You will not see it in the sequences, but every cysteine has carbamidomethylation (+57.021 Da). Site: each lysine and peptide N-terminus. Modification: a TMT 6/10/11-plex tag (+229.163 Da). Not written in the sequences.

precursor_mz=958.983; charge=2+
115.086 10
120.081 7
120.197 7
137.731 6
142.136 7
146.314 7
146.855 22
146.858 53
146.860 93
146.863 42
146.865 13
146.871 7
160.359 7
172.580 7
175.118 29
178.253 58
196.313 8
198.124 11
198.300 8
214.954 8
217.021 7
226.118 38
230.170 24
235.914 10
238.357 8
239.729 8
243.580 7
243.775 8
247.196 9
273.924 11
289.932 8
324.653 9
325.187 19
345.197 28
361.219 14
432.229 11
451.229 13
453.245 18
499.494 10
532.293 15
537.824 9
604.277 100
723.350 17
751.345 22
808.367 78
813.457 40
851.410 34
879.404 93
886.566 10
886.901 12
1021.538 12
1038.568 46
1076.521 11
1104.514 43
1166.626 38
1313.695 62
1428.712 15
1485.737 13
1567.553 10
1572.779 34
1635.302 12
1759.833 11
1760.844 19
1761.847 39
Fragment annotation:
  175.118 y1
  361.219 y3
  813.457 y7
  1038.568 y9
  1166.626 y11
  1313.695 y12
  1485.737 y14
  1572.779 y15
  345.197 b1
  432.229 b2
  604.277 b4
  751.345 b5
  808.367 b6
  879.404 b7
  1104.514 b9
  1021.538 y9-NH3
  723.350 a5
  851.410 a7
  1076.521 a9
  198.124 int(PQ-CO)
  226.118 int(PQ)
  325.187 int(PQV)
  451.229 int(PQPQ)
  453.245 int(QPQV)
  120.081 Imm-F
  230.170 whole tag
Suggested sequence: DSGDFGAPQPQVQSVR
Match probability: 0.99
Modified residues: only the fixed ones
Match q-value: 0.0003
Protein: Beta-crystallin B2 (CRYBB2, P02522)
Position in protein: 173-188
Protein's organism: Bos taurus
Observed mass: 1915.951 Da

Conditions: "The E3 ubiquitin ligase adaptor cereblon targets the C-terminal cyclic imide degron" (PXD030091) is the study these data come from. Organisms in this study: Homo sapiens and Bos taurus. Sample details: material: eye lens; extract: tryptic peptides, high-pH reversed-phase fraction; fraction: 4. The sample was digested using trypsin. MS2 spectra: HCD, acquired on Orbitrap Fusion Lumos.